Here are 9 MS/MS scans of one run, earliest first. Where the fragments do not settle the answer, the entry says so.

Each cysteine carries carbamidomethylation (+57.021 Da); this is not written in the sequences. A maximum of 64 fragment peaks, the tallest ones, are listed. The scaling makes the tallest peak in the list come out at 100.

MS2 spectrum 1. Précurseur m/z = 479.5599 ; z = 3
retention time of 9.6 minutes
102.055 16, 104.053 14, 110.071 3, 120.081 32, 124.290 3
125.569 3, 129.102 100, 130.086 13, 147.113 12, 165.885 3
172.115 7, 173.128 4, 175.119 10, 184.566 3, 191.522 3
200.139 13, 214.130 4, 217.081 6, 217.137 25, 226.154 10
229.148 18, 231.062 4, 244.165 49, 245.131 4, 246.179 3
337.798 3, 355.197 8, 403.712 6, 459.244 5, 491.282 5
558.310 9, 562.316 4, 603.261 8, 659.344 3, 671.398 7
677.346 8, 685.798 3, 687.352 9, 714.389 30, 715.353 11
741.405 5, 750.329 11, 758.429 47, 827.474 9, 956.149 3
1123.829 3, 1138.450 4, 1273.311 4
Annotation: y1 +K (147.11) | y2 +P (244.17) | y5 +DDE (603.26) | y6 +F (750.33) | b2 +GR (214.13) | y1-H2O (129.10) | y1-NH3 (130.09) | y2-H2O (226.15) | y3-H2O (355.20) | Imm-E (102.06) | Imm-F (120.08)
Putative peptide: GRKESEFDDEPK, probability 99%
Share of listed intensity explained: 46% | Cleavages seen: 5 of 11 | Species: Homo sapiens | Observed mass: 1435.658 Da

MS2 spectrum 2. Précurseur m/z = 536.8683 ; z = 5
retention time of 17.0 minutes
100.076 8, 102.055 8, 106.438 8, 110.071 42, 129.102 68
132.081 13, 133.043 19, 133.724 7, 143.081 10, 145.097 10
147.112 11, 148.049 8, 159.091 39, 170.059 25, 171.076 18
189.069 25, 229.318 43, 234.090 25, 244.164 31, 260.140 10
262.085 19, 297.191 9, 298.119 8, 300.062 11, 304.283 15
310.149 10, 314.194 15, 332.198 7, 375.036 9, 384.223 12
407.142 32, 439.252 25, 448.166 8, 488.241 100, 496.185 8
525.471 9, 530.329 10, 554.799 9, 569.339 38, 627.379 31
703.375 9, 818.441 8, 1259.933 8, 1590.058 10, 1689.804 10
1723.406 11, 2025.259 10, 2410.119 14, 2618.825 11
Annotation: y1 +K (147.11) | y2 +P (244.16) | y5 +AKS (530.33) | y6 +P (627.38) | y6^2 (314.19) | b2 +CT (262.09) | b3 +W (448.17) | y1-H2O (129.10) | a1 (133.04) | a2 (234.09) | PAK internal (297.19) | HTA internal (310.15) | PAKS internal (384.22) | Imm-E (102.06) | Imm-H (110.07) | Imm-W (159.09)
Putative peptide: CTWQLGRPASESPHHHTAPAKSPK, probability 90%
Share of listed intensity explained: 40% | Cleavages seen: 6 of 23 | Species: Homo sapiens | Observed mass: 2679.305 Da

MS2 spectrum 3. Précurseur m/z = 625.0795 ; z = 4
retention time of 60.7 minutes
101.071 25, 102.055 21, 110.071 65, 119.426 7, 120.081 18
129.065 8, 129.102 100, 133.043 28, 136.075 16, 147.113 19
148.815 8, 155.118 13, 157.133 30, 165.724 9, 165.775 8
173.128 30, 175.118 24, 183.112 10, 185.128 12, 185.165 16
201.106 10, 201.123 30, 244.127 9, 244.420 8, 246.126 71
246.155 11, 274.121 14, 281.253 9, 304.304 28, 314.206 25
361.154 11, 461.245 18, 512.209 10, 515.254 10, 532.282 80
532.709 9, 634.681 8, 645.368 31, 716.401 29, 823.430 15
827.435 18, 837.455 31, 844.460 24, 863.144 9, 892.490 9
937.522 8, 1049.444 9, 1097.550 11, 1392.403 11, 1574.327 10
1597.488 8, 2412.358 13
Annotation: y1 +R (175.12) | y2 +A (246.16) | y4 +NT (461.25) | y5 +A (532.28) | y6 +I (645.37) | y7 +A (716.40) | y8 +Q (844.46) | b2 +CL (274.12) | b3 +S (361.15) | y5-NH3 (515.25) | y8-NH3 (827.44) | a1 (133.04) | a2 (246.13) | AI-CO internal (157.13) | LS-CO internal (173.13) | LS-H2O internal (183.11) | AI internal (185.13) | LS internal (201.12) | Imm-Q (101.07) | Imm-E (102.06) | Imm-H (110.07)
Putative peptide: CLSSEHAVIVKEQTAQAIANTAR, probability 90%
Share of listed intensity explained: 56% | Cleavages seen: 9 of 22 | Species: Homo sapiens | Observed mass: 2496.289 Da

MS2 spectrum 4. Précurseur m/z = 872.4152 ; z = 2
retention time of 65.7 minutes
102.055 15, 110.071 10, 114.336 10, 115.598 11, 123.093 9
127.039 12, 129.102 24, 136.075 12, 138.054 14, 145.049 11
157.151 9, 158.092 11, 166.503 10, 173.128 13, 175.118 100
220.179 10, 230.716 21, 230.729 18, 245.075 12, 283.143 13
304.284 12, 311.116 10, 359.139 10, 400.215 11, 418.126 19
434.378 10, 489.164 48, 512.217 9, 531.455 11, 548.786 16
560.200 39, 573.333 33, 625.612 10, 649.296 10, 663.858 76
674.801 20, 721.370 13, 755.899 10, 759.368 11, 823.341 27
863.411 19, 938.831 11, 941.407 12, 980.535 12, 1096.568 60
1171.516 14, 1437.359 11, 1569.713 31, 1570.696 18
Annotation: y1 +R (175.12) | y5 (573.33) | y13^2 (663.86) | y14^2 +D (721.37) | b3 +(+42.01)-MED (418.13) | b4 +A (489.16) | b5 +A (560.20) | b9 (941.41) | b15 (1569.71) | y1-NH3 (158.09) | y3-NH3 (400.22) | y10-NH3 (1096.57) | y10-NH3^2 (548.79) | prec-H2O^2 (863.41) | ED internal (245.08) | Imm-E (102.06)
Putative peptide: (+42.01)-MEDAAAPGRTEGVLER, probability 90%
Share of listed intensity explained: 55% | Cleavages seen: 7 of 15 | Species: Homo sapiens | Observed mass: 1742.816 Da

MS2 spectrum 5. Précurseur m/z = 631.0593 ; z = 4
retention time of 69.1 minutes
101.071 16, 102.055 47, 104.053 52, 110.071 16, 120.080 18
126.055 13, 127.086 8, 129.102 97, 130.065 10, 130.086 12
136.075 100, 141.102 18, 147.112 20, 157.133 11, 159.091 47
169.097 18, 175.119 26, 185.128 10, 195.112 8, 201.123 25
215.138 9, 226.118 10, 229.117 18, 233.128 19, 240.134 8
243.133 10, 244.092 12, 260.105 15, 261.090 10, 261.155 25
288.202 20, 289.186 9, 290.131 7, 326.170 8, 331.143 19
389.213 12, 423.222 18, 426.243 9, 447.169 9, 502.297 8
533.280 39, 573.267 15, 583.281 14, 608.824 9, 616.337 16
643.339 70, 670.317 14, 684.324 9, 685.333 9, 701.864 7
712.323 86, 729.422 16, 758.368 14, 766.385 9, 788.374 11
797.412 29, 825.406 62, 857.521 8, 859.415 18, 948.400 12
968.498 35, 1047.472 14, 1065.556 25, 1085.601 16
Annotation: y1 +K (147.11) | y2 +N (261.16) | y3 +Q (389.21) | y3^2 (195.11) | y4 +L (502.30) | y5 +N (616.34) | y6 +L (729.42) | y7 +K (857.52) | y9 +NN (1085.60) | y10^2 +M (608.82) | y11^2 +W (701.86) | y12^2 +E (766.39) | b2 +VE (229.12) | b7 (788.37) | b8 +A (859.42) | y1-H2O (129.10) | y1-NH3 (130.09) | a2 (201.12) | MEW internal (447.17) | Imm-Q (101.07) | Imm-E (102.06) | Imm-M (104.05) | Imm-W (159.09)
Putative peptide: VEKSTNEAMEWMNNKLNLQNK, probability 99%
Share of listed intensity explained: 37% | Cleavages seen: 14 of 20 | Species: Homo sapiens | Observed mass: 2520.208 Da

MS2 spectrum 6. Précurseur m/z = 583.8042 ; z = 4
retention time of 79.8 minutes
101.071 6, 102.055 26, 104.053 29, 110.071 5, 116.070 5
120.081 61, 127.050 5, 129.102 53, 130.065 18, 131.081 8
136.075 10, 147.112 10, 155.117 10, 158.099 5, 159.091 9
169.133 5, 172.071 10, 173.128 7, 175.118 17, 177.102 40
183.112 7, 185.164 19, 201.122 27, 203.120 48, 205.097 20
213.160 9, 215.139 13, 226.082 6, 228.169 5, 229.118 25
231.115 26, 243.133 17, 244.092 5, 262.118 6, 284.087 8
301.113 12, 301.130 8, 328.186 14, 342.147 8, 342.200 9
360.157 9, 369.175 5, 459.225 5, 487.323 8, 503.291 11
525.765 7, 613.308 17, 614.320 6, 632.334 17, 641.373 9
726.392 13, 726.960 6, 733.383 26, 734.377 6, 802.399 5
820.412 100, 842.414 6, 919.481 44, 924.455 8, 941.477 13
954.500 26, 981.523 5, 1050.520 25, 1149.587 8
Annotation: y1 +R (175.12) | y4 +EAK (503.29) | y5 +E (632.33) | y6 +T (733.38) | y7 +S (820.41) | y8 +V (919.48) | y9 +M (1050.52) | y9^2 (525.77) | y10 +V (1149.59) | b2 +VK (228.17) | b5 +NWL (641.37) | b8 +GNE (941.48) | y5-H2O (614.32) | y7-H2O (802.40) | b8-NH3 (924.46) | b15-NH3^2 (842.41) | GNE internal (301.11) | EVM-H2O internal (342.15) | IEV internal (342.20) | EVM internal (360.16) | EVMV internal (459.23) | Imm-E (102.06) | Imm-M (104.05) | Imm-W (159.09)
Putative peptide: VKNWLGNEIEVMVSTEEAKR, probability 99%
Share of listed intensity explained: 41% | Cleavages seen: 11 of 19 | Species: Homo sapiens | Observed mass: 2331.188 Da

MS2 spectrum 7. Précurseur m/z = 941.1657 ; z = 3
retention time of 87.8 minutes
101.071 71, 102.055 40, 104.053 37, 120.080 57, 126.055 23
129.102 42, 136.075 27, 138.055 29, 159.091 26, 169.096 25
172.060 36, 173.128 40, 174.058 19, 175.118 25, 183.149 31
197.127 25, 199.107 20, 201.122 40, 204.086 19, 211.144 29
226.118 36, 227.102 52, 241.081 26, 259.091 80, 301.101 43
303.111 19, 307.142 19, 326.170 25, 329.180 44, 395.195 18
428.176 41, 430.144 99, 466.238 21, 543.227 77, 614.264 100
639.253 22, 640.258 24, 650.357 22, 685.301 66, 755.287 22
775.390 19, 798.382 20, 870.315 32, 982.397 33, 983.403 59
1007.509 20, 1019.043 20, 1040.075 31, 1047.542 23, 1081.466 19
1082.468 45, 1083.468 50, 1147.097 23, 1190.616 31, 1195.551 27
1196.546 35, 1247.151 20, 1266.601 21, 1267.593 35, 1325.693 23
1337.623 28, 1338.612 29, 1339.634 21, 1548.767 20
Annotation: y1 +R (175.12) | y20^2 (1147.10) | y21^2 +S (1190.62) | y22^2 +L (1247.15) | b2 +SL (201.12) | b3 +Q (329.18) | a2 (173.13) | Imm-Q (101.07) | Imm-E (102.06) | Imm-M (104.05) | Imm-F (120.08) | Imm-W (159.09)
Putative peptide: SLQLSAWESSIVDRLMTPTLSFLAR, probability 60%
Observed mass: 2820.475 Da

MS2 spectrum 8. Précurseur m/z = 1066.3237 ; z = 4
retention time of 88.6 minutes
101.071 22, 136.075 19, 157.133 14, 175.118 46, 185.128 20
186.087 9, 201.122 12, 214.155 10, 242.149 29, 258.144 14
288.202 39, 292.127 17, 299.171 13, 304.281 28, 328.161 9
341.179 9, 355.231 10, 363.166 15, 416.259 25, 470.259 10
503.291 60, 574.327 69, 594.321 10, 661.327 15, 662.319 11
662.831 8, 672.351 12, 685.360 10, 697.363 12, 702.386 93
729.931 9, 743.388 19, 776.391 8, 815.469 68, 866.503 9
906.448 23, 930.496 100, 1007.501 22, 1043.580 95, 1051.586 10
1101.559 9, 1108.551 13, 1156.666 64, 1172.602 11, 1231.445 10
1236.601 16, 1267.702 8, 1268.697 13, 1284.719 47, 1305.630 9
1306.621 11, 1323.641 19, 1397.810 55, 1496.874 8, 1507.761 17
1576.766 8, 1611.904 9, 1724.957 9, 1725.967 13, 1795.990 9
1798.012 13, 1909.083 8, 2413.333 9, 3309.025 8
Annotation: y1 +R (175.12) | y2 +L (288.20) | y3 +Q (416.26) | y4 +S (503.29) | y5 +A (574.33) | y6 +Q (702.39) | y7 +I (815.47) | y8 +D (930.50) | y9 +L (1043.58) | y10 +L (1156.67) | y11 +Q (1284.72) | y12 +L (1397.81) | y13 +V (1496.87) | y15 +NN (1724.96) | y16 +A (1795.99) | y17 +L (1909.08) | b2 +AL (185.13) | b6 (672.35) | b7 +A (743.39) | b8 +Y (906.45) | b9 +T (1007.50) | b10 +T (1108.55) | b11 +Q (1236.60) | b12 +S (1323.64) | b12^2 (662.32) | b14 +LA (1507.76) | y6-NH3 (685.36) | y11-NH3 (1267.70) | b12-H2O (1305.63) | b12-NH3 (1306.62) | b15-H2O (1576.77) | a2 (157.13) | NA internal (186.09) | SL internal (201.12) | QI-CO internal (214.16) | QI internal (242.15) | ASV internal (258.14) | YQ internal (292.13) | INA internal (299.17) | NNV internal (328.16) | LQL internal (355.23) | AYQ internal (363.17) | QLLD internal (470.26) | Imm-Q (101.07) | Imm-Y (136.08) | y11-NH3 iso1 (1268.70) | y15 iso1 (1725.97)
Putative peptide: ALEETKAYTTQSLASVAYQINALANNVLQLLDIQASQLR, probability 99%
Share of listed intensity explained: 87% | Cleavages seen: 25 of 38 | Species: Homo sapiens | Observed mass: 4261.266 Da

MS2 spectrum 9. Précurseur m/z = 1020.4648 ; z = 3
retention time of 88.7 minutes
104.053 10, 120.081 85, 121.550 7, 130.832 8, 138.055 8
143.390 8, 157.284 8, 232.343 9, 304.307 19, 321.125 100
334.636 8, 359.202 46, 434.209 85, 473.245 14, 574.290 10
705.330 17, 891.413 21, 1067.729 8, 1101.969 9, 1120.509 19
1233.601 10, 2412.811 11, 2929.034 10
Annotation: y3 +PSR (359.20) | y4 +N (473.25) | y5 +T (574.29) | y6 +M (705.33) | y7 +W (891.41) | y9 +TQ (1120.51) | y10 +L (1233.60) | b2 +(+42.01)-MF (321.13) | b3 +L (434.21) | Imm-M (104.05) | Imm-F (120.08)
Putative peptide: (+42.01)-MFLMPTSSELNSGQNFLTQWMTNPSR, probability 90%
Share of listed intensity explained: 79% | Cleavages seen: 9 of 25 | Species: Homo sapiens | Observed mass: 3058.373 Da

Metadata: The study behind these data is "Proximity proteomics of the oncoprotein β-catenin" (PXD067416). The sample was sourced from Homo sapiens. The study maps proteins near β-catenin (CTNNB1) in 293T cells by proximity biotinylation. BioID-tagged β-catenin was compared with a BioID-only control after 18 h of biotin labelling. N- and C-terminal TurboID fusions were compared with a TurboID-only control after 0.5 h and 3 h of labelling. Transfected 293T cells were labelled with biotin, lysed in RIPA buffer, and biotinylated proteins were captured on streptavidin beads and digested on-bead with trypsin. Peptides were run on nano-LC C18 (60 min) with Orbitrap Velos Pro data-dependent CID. Experimental condition: strain: HEK293T; material: cells, streptavidin pull-down of biotinylated proteins; treatment: biotin; dose: 500 µM biotin; time: 3 h biotin labelling; medium: DMEM with 10% fetal bovine serum. Digestion was done with trypsin. Precursors were fragmented using HCD; instrument: LTQ Orbitrap Velos.